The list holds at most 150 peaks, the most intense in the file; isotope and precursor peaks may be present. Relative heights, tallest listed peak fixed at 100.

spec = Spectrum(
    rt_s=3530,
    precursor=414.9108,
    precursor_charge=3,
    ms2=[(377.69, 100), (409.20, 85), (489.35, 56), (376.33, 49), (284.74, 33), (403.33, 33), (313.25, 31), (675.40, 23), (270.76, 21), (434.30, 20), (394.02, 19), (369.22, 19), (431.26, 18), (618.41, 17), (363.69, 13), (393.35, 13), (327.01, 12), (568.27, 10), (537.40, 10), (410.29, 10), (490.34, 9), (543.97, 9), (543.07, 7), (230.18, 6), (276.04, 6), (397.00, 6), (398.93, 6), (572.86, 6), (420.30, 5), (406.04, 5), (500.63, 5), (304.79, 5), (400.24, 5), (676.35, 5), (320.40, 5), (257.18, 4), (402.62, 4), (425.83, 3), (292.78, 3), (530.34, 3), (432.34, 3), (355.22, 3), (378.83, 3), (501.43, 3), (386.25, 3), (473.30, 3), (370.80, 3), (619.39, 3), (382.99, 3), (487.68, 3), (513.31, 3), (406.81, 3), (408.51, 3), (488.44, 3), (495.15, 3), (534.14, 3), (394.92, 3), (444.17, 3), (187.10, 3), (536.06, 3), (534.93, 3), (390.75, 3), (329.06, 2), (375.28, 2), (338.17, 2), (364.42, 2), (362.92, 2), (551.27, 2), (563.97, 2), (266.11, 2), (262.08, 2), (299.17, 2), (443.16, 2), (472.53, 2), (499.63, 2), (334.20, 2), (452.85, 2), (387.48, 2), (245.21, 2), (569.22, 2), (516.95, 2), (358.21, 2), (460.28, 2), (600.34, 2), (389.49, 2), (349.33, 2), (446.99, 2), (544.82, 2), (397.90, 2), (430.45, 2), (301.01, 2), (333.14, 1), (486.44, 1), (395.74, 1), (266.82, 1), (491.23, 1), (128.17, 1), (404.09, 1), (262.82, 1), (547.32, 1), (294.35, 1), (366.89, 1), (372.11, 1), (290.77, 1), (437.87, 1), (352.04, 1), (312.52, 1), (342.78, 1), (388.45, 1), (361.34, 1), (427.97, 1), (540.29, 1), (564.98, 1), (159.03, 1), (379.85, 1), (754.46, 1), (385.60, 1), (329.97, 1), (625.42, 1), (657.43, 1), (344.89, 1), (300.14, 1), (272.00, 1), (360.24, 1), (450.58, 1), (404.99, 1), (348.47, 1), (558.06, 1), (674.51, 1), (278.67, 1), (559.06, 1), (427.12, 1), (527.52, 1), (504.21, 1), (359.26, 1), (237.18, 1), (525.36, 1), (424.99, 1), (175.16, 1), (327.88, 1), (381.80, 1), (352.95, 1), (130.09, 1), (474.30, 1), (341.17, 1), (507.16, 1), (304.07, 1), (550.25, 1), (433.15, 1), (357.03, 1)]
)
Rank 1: (+229.16)-SNHGEIK(+229.16) (prob. 95%)
Modifications: a TMT 6/10/11-plex tag on the N-terminus and a TMT 6/10/11-plex tag on K7
Molecular formula: C48[13C]8H93N13[15N]2O16
Monoisotopic mass: 1241.7134 Da
Precursor error: -2.3 ppm
Matched intensity: 57%
Peptide ends: one end was not made by the enzyme
Stretches of unproven order: S1-N2
Explained peaks: y1 376.33; y2 489.35; y3 618.41; y4 675.40; y4 2+ 338.17; b2 431.26; b3 568.27; b3 2+ 284.74; b4 2+ 313.25; b5 2+ 377.69; b6 2+ 434.30; b3-NH3 551.27; a2 403.33; precursor-H2O 3+ 409.20; b2 iso1 432.34; y2 iso1 490.34; b3 iso1 569.22; y3 iso1 619.39; y4 iso1 676.35

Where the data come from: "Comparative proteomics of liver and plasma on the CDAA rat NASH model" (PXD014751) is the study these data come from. The biological source of the sample is Rattus norvegicus. Conditions of this sample: strain: Han Wistar (RjHan:WI); time: 12 weeks on diet; diet: CDAA and CSAA animals mixed in one TMT plex. The proteins underwent trypsin digestion. Instrument = Orbitrap Fusion Lumos; fragmentation = CID. Fragment m/z values are accurate only to about 0.5.